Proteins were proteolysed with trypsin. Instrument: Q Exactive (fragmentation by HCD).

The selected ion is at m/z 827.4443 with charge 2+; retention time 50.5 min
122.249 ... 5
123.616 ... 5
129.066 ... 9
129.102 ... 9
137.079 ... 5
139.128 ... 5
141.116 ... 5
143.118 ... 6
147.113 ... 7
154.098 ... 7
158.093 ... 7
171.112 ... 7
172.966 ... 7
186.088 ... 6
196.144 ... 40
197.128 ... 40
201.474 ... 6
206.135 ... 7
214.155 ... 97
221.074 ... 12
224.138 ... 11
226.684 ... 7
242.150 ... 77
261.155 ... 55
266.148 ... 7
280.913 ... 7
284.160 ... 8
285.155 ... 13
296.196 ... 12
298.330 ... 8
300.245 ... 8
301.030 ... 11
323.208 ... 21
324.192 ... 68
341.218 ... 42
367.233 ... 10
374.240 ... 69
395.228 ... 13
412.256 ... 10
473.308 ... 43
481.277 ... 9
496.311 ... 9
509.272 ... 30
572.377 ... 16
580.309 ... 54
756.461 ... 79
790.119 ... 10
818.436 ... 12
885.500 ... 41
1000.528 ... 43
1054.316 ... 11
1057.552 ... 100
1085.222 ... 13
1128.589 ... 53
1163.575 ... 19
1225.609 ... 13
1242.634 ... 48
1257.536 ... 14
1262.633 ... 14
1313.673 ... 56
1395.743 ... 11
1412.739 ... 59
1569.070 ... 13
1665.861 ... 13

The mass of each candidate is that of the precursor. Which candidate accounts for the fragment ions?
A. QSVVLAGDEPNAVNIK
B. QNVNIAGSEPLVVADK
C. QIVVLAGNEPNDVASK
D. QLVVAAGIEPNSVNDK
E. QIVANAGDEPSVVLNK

E - QIVANAGDEPSVVLNK. Matched b and y ions: 3 for A, 1 for B, 5 for C, 5 for D and 16 for E.

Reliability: 99%
Explained peaks:
147.11 y1+
261.16 y2+
374.24 y3+
473.31 y4+
572.38 y5+
756.46 y7+
885.50 y8+
1000.53 y9+
1057.55 y10+
1128.59 y11+
1242.63 y12+
1313.67 y13+
1412.74 y14+
242.15 b2+
341.22 b3+
412.26 b4+
129.10 y1-H2O+
1225.61 y12-NH3+
224.14 b2-H2O+
323.21 b3-H2O+
324.19 b3-NH3+
395.23 b4-NH3+
509.27 b5-NH3+
580.31 b6-NH3+
1163.58 b12-H2O+
1262.63 b13-H2O+
214.16 a2+
818.44 precursor-H2O++
129.07 int AG
143.12 int VA-CO
158.09 int AN-CO
171.11 int VA
186.09 int AN
266.15 int PSV-H2O
284.16 int PSV
285.16 int VAN
496.31 int PSVVL